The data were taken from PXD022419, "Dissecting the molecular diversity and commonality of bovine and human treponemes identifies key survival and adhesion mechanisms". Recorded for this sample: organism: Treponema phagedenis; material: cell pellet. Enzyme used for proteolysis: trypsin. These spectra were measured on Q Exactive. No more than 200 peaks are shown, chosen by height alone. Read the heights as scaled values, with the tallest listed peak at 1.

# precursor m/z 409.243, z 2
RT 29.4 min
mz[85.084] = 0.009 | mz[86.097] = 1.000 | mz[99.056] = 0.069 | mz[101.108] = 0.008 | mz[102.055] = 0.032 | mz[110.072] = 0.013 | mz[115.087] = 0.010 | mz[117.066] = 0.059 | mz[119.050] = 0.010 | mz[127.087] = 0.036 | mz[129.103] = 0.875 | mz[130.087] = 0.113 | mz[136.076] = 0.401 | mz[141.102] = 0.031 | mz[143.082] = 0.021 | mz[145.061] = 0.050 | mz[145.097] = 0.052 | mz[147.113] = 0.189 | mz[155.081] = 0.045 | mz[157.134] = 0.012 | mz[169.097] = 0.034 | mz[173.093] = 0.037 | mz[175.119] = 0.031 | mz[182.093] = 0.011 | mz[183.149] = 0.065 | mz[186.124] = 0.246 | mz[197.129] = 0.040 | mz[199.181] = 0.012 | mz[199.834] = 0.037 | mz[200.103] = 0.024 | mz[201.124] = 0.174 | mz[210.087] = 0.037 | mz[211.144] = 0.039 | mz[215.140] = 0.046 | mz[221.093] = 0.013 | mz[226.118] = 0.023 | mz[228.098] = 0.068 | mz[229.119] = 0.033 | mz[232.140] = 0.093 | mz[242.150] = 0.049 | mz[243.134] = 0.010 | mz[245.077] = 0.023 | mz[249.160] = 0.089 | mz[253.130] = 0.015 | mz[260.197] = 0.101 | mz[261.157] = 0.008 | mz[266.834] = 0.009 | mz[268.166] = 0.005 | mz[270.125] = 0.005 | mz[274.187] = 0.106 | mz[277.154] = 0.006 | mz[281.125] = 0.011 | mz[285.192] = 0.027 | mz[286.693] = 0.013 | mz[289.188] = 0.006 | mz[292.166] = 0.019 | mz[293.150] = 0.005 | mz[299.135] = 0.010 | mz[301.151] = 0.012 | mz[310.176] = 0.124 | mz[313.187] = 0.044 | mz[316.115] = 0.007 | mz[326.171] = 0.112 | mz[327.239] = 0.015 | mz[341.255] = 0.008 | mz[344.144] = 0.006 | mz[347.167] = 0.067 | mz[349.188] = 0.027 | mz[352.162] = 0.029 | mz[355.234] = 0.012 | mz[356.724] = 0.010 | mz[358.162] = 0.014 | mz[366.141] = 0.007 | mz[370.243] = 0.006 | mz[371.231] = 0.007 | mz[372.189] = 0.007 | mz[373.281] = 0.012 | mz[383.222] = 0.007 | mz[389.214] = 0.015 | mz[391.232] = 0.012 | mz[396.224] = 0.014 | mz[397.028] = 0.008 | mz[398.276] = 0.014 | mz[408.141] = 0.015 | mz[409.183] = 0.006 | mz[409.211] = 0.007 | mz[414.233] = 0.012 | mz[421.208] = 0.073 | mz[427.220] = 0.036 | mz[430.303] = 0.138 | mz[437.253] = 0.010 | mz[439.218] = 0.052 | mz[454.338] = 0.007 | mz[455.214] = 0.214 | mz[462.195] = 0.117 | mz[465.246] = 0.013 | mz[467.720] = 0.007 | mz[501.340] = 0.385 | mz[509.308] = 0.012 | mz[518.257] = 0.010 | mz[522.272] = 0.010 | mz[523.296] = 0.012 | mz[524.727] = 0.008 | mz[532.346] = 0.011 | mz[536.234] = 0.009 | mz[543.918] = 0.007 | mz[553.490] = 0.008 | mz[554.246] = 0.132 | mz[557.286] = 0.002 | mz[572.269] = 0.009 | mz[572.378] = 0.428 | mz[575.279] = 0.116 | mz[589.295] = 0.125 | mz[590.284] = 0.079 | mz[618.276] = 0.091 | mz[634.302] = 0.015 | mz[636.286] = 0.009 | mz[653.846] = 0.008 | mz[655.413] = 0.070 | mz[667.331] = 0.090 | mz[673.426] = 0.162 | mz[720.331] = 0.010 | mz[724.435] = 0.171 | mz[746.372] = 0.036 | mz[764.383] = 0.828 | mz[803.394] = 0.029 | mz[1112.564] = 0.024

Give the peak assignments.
{"147.113": "y1", "260.197": "y2", "373.281": "y3", "430.303": "y4", "501.340": "y5", "572.378": "y6", "286.693": "y6++", "673.426": "y7", "145.061": "b2", "129.103": "y1-H2O", "130.087": "y1-NH3", "655.413": "y7-H2O", "228.098": "b3-H2O", "299.135": "b4-H2O", "117.066": "a2", "200.103": "AAG internal", "242.150": "AGL internal", "301.151": "TAAG internal", "313.187": "AAGL internal", "355.234": "AGLL internal", "86.097": "Imm-L/I", "101.108": "Imm-K"}

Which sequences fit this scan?
GSTAAGLLK
Confidence in the match: secure
Also possible: none
Probably mixed in: IYGKPIDEYK (3+, m/z 409.22): b2 277.154, y2 310.176, y3 439.218, y4 554.246, y5 667.331, y6 764.383, y9 1112.564